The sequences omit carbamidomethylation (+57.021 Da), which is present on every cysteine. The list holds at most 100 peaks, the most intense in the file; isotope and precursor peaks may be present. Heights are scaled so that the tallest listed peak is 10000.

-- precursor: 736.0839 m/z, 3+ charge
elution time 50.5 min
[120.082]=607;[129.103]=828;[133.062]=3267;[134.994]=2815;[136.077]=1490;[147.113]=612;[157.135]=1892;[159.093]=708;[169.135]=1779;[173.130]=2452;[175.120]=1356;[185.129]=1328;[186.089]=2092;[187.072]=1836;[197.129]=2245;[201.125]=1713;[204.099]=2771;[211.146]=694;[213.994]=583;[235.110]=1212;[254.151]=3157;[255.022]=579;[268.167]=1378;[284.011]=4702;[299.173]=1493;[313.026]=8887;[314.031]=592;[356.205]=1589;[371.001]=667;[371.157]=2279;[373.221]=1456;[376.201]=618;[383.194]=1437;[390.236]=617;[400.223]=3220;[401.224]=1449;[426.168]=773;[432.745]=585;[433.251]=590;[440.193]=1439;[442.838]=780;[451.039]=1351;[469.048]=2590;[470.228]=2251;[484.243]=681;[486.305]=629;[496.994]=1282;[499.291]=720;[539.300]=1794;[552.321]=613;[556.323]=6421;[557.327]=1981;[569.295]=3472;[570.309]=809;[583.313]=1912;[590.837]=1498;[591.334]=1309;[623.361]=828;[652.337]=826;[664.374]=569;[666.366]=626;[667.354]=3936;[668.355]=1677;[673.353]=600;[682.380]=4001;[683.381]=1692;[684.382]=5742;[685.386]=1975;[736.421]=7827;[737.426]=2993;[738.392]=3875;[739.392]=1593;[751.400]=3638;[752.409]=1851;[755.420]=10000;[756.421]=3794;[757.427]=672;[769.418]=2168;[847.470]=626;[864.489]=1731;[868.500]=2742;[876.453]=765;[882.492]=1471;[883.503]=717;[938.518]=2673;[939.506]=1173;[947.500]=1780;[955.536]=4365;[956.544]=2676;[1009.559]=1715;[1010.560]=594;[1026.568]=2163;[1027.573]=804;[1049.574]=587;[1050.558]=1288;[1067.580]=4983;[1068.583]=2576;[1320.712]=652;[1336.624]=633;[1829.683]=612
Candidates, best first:
1. LPSGEVVSIGQLASLAQRPVAN | 0.99
Mods: none | Monoisotopic mass: 2205.2117 Da | Mass error: +8.2 ppm | Share of listed intensity explained: 67% | Bonds covered: 17 of 21 | Source protein: Helicase SRCAP (SRCAP, Q6ZRS2) | Protein positions: 1179-1200 | Precursor neutral mass: 2205.230 Da | Residues the ladder does not order: L1-P2, S3-E5, P19-V20
Matched peaks: 133.062 y1, 157.135 int. LA-CO, 169.135 int. PV-CO, 173.130 int. SI-CO, 185.129 int. LA, 186.089 y2-H2O, 187.072 y2-NH3, 197.129 int. PV, 201.125 int. SI, 204.099 y2, 211.146 b2, 268.167 int. PVA, 299.173 int. IGQ, 356.205 int. AQR, 371.157 int. PSGE, 383.194 y4-NH3, 400.223 y4, 401.224 y4 isotope, 470.228 int. PSGEV, 484.243 b5, 539.300 y5-NH3, 556.323 y5, 557.327 y5 isotope, 569.295 int. PSGEVV, 583.313 b6, 664.374 b7-H2O, 667.354 y6-NH3, 668.355 y6-NH3 isotope, 682.380 b7, 683.381 b7 isotope, 684.382 y6, 685.386 y6 isotope, 738.392 y7-NH3, 739.392 y7-NH3 isotope, 751.400 b8-H2O, 752.409 b8-H2O isotope, 755.420 y7, 756.421 y7 isotope, 757.427 y7 2nd isotope, 769.418 b8, 864.489 b9-H2O, 868.500 y8, 882.492 b9, 883.503 b9 isotope, 938.518 y9-NH3, 939.506 b10, 955.536 y9, 956.544 y9 isotope, 1009.559 y10-NH3, 1010.560 y10-NH3 isotope, 1026.568 y10, 1027.573 y10 isotope, 1049.574 b11-H2O, 1050.558 b11-NH3, 1067.580 b11, 1068.583 b11 isotope, 1320.712 b14-H2O

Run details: The sample originates from Homo sapiens. Fragmentation was done with HCD.